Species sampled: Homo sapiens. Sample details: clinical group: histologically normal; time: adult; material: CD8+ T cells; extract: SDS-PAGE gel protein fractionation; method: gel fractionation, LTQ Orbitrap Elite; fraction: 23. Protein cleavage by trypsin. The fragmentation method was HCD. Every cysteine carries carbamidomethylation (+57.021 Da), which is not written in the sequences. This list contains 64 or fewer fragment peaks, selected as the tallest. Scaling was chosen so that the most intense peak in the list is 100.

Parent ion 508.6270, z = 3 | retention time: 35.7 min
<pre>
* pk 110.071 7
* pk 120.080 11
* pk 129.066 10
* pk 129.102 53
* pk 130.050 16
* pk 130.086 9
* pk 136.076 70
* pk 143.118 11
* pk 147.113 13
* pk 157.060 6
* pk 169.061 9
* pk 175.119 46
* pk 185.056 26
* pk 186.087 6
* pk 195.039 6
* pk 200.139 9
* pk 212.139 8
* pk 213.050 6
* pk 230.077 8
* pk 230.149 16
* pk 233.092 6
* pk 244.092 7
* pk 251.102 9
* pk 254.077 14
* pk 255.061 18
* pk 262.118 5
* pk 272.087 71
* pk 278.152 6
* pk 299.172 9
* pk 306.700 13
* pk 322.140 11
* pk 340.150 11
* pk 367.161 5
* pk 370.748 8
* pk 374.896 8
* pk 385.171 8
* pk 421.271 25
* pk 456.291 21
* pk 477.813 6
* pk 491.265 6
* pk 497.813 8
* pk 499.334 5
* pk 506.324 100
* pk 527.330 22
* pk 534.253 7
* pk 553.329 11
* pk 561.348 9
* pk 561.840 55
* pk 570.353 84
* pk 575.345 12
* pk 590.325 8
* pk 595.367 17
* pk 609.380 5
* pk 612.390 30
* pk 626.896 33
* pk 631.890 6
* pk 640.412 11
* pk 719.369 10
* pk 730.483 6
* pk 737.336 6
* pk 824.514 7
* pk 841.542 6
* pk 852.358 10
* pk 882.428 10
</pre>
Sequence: [+42.0106]-DNIQGITKPAIRR
Est. probability: 0.99
Modifications: acetylation on the N-terminus | Elemental formula: C65H114N22O20 | Mass error: +0.8 ppm | Intensity explained: 57% | Bond coverage: 8 of 12 | Protein: Histone H4 (H4C1, P62805) | Location: 25-37
What each peak is:
ion	m/z
a(1)	130.050
y(1)	175.119
int(QG)	186.087
int(TK-H2O)	212.139
int(TK)	230.149
a(2)	244.092
b(2)-H2O	254.077
b(2)-NH3	255.061
b(2)	272.087
int(IQG)	299.172
y(5)^2+	306.700
b(3)-H2O	367.161
y(6)^2+	370.748
b(3)	385.171
y(7)^2+	421.271
y(8)^2+	477.813
y(9)-NH3^2+	497.813
y(9)^2+	506.324
y(10)-H2O^2+	561.348
y(10)-NH3^2+	561.840
y(10)^2+	570.353
y(5)-NH3	595.367
y(5)	612.390
y(11)^2+	626.896
y(7)-NH3	824.514
y(7)	841.542